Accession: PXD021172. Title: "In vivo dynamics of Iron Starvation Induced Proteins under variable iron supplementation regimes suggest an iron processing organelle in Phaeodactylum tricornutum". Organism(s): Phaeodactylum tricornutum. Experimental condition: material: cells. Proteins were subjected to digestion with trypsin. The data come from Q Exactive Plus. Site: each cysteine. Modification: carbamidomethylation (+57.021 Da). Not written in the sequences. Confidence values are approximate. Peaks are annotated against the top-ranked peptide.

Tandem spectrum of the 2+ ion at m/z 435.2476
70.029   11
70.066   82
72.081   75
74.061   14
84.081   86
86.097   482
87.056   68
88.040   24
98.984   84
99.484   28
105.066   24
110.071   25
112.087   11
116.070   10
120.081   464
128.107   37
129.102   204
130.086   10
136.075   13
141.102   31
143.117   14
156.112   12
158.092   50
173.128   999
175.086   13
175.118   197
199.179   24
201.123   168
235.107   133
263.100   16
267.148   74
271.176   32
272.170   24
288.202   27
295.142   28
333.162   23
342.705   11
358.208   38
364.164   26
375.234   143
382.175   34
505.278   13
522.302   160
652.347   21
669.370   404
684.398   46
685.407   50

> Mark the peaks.
immonium L/I at 86.097, immonium R-NH3 at 112.087, immonium F at 120.081, y1-NH3 at 158.092, a2 at 173.128, y1 at 175.118, b2 at 201.123, internal FS at 235.107, internal FF-CO at 267.148, y2-NH3 at 271.176, y2 at 288.202, internal FF at 295.142, y3-NH3 at 358.208, internal FFS-H2O at 364.164, y3 at 375.234, internal FFS at 382.175, y4-NH3 at 505.278, y4 at 522.302, y5-NH3 at 652.347, y5 at 669.370

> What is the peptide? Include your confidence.
SIFFSLR, 99%